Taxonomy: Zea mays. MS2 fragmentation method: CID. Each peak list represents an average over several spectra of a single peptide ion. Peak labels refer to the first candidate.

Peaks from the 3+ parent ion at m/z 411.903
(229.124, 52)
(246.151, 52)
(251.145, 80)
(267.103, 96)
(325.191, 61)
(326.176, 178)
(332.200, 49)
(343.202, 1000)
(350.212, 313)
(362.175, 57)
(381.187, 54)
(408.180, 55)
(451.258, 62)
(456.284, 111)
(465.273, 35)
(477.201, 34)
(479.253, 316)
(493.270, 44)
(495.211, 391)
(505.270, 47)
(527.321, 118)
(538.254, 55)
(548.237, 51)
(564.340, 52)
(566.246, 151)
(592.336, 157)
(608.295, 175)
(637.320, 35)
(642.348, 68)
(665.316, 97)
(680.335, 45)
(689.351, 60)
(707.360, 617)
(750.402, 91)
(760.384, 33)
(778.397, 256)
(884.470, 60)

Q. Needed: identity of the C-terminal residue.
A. R (arginine).

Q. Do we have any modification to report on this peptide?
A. The answer is no.

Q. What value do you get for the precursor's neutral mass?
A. With 1.00728 as the proton mass, (m/z − 1.00728) × 3 = 1232.687 Da.

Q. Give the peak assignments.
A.
mz,ion
246.151,y2 +AR
343.202,y3 +P
456.284,y4 +L
527.321,y5 +A
642.348,y6 +D
884.470,y8 +EL
350.212,b3 +VLH
479.253,b4 +E
592.336,b5 +L
707.360,b6 +D
778.397,b7 +A
229.124,y2-NH3
325.191,y3-H2O
326.176,y3-NH3
332.200,b3-H2O
689.351,b6-H2O
760.384,b7-H2O
451.258,a4
564.340,a5
750.402,a7
251.145,internal LH
267.103,internal HE
493.270,internal LHEL
495.211,internal HELD

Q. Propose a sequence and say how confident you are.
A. VLHELDALPAR - confident, 99%

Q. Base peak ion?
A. Ion: y3. m/z: 343.202. Corresponds to the last 3 residues (PAR), charge 1+.

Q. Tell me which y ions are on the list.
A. y2, y3, y4, y5, y6 and y8.

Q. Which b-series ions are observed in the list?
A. b3, b4, b5, b6 and b7.

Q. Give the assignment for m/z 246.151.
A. Assignment for m/z 246.151: y2, i.e. the last 2 residues (AR), charge 1+.